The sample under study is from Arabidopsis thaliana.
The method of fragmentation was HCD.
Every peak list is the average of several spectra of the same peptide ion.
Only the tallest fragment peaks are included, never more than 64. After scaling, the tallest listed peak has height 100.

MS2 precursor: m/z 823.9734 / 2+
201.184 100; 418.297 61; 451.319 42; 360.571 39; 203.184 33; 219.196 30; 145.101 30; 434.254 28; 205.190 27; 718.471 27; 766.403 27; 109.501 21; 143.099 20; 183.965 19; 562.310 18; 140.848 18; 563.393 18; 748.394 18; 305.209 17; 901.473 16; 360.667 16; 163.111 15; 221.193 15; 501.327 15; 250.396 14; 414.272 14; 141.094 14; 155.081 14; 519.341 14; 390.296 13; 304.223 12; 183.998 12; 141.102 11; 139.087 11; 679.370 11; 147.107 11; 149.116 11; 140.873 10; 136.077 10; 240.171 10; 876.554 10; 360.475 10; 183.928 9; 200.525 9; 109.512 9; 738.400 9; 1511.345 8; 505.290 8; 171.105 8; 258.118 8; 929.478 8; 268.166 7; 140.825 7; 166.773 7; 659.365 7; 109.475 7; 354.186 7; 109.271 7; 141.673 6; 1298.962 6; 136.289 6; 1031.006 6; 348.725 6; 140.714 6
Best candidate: [iTRAQ8plex]-LTC[Carbamidomethyl]SYPGIK[iTRAQ8plex]
How sure: near certain, 99%
Mods: an iTRAQ 8-plex tag on the N-terminus, carbamidomethylation on C3 and an iTRAQ 8-plex tag on K9
Calculated mass: 1645.9323 Da
Matched intensity: 28%
Bond coverage: 6 of 8
Peak labels:
mz,ion
451.319,y1
718.471,y4
418.297,b1
519.341,b2
679.370,b3
766.403,b4
929.478,b5
501.327,b2-H2O
748.394,b4-H2O
390.296,a1
738.400,a4
901.473,a5
268.166,internal-PGI
136.077,imm Y
305.209,tag ion